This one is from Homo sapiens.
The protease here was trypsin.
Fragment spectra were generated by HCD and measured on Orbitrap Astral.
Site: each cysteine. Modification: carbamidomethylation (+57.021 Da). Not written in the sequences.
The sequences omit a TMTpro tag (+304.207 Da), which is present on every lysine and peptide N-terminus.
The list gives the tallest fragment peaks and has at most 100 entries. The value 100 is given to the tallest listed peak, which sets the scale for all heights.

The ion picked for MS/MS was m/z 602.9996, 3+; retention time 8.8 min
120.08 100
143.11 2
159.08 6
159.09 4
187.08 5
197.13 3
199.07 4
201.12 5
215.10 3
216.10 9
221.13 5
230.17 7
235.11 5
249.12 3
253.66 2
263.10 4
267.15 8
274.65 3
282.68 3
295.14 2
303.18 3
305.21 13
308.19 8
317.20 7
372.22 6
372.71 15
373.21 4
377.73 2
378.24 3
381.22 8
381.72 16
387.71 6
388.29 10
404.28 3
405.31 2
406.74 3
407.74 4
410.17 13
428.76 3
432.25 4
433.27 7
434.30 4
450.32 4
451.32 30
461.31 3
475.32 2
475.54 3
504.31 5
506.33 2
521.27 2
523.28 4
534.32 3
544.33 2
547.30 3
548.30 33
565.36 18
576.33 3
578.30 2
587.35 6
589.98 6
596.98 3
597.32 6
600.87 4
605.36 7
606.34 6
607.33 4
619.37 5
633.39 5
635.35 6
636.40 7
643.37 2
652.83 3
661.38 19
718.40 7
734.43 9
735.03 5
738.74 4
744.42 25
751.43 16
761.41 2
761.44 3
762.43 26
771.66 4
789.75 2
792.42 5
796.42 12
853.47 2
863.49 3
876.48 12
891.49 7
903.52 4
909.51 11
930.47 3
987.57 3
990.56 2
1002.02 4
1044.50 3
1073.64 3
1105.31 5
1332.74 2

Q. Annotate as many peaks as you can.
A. y(1) at 451.32, y(2) at 565.36, y(3) at 636.40, y(4) at 751.43, y(6)++ at 523.28, b(1) at 433.27, b(2) at 548.30, b(3) at 661.38, b(4) at 762.43, b(5) at 909.51, y(3)-NH3 at 619.37, b(3)-H2O at 643.37, b(4)-H2O at 744.42, b(5)-H2O at 891.49, a(3) at 633.39, a(4) at 734.43, parent-NH3+++ at 597.32, internal TF-CO at 221.13, internal FD-CO at 235.11, internal TF at 249.12, internal FD at 263.10, internal FFD at 410.17, imm. F at 120.08, intact tag at 305.21

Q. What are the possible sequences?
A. QDITFFDANK [very high]

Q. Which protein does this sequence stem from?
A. Mitochondrial potassium channel ATP-binding subunit (ABCB8, Q9NUT2), residues 238 to 247.

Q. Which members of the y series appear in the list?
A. y1, y2, y3, y4 and y6.